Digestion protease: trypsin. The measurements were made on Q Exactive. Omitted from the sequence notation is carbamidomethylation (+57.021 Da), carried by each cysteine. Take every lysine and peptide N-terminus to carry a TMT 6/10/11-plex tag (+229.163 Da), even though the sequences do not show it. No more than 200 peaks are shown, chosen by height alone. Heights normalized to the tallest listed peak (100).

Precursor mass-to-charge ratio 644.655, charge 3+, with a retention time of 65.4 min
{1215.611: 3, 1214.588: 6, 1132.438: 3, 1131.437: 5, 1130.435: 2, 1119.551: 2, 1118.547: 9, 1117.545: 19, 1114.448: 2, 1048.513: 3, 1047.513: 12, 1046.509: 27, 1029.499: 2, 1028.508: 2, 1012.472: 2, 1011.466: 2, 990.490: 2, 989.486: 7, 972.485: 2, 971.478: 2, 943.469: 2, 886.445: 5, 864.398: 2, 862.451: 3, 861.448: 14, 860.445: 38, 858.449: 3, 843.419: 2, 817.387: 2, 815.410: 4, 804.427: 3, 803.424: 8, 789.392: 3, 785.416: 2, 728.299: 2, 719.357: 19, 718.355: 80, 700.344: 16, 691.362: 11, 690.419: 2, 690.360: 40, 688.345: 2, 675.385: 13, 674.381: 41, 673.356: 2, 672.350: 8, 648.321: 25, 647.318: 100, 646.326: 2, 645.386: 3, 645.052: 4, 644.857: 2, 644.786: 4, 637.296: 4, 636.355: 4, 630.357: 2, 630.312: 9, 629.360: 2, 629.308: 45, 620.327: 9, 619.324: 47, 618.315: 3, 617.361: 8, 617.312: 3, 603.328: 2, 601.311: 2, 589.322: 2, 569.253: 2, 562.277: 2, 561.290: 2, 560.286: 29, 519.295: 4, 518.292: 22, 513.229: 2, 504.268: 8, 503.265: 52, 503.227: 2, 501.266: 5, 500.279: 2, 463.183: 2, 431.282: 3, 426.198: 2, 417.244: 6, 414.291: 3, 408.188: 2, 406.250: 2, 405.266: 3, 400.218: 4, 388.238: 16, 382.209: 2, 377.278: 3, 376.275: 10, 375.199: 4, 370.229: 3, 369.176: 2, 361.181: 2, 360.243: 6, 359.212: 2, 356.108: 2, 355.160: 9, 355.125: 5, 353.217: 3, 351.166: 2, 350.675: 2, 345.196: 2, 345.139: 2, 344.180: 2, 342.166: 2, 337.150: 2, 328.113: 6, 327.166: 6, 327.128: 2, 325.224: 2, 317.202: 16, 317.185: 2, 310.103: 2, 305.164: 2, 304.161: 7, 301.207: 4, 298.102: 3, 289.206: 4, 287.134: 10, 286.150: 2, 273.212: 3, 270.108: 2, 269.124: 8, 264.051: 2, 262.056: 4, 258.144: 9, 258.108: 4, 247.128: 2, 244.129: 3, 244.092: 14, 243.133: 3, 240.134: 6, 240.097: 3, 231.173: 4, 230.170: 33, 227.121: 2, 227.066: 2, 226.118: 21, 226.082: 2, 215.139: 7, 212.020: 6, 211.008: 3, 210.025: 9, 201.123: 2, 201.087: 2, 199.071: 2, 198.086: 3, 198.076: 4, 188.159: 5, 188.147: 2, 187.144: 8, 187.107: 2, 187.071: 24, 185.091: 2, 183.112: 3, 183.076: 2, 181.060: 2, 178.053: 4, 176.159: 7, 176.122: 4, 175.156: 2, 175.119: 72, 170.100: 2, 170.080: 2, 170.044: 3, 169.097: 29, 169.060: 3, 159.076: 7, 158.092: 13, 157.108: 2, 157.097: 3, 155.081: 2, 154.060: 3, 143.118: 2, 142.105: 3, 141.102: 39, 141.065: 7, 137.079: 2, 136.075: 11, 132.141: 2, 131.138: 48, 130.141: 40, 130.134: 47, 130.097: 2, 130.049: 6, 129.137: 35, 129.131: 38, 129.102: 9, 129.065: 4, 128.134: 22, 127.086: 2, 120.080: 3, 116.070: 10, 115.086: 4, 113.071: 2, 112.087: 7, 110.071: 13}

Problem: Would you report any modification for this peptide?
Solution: Yes. Modification list: deamidation on Q17.

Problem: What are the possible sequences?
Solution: SADGSAPAGEGEGVTLQ(deam)R
P(correct): 0.99

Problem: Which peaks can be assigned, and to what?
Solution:
175.119: y1+
304.161: y2+
417.244: y3+
518.292: y4+
617.361: y5+
674.381: y6+
803.424: y7+
860.445: y8+
989.486: y9+
1046.509: y10+
1117.545: y11+
1214.588: y12+
317.202: b1+
388.238: b2+
503.265: b3+
560.286: b4+
647.318: b5+
718.355: b6+
815.410: b7+
886.445: b8+
943.469: b9+
157.108: y1-H2O+
158.092: y1-NH3+
286.150: y2-H2O+
287.134: y2-NH3+
400.218: y3-NH3+
500.279: y4-H2O+
501.266: y4-NH3+
785.416: y7-H2O+
843.419: y8-NH3+
971.478: y9-H2O+
370.229: b2-H2O+
629.308: b5-H2O+
700.344: b6-H2O+
289.206: a1+
360.243: a2+
619.324: a5+
690.360: a6+
858.449: a8+
129.065: internal AG
129.102: internal GV-CO
141.065: internal SA-H2O
141.102: internal AP-CO
157.097: internal GV
159.076: internal SA
169.097: internal AP
183.112: internal VT-H2O
187.071: internal AD
187.144: internal TL-CO
201.123: internal VT
215.139: internal TL
226.118: internal PAG
240.097: internal AGE-H2O
240.134: internal APA
243.133: internal LQ(deam)
244.092: internal ADG
258.108: internal AGE
258.144: internal GVT
327.166: internal SAPA
344.180: internal TLQ(deam)
355.160: internal PAGE
112.087: Imm-R-NH3
230.170: cleaved tag
128.134: tag reporter
129.131: tag reporter
129.137: tag reporter
130.134: tag reporter
130.141: tag reporter
131.138: tag reporter
132.141: tag reporter iso1
142.105: internal AP-CO iso1
170.100: internal AP iso1
176.122: y1+ iso1
188.147: internal TL-CO iso1
227.121: internal PAG iso1
231.173: cleaved tag iso1
305.164: y2+ iso1
504.268: b3+ iso1
519.295: y4+ iso1
561.290: b4+ iso1
620.327: a5+ iso1
630.312: b5-H2O+ iso1
648.321: b5+ iso1
675.385: y6+ iso1
691.362: a6+ iso1
719.357: b6+ iso1
804.427: y7+ iso1
861.448: y8+ iso1
862.451: y8+ iso2
972.485: y9-H2O+ iso1
990.490: y9+ iso1
1047.513: y10+ iso1
1048.513: y10+ iso2
1118.547: y11+ iso1
1119.551: y11+ iso2

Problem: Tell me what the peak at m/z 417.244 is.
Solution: m/z 417.244 represents y3+, namely the last 3 residues (LQR), charge 1+.

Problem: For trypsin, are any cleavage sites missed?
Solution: Missed sites: 0.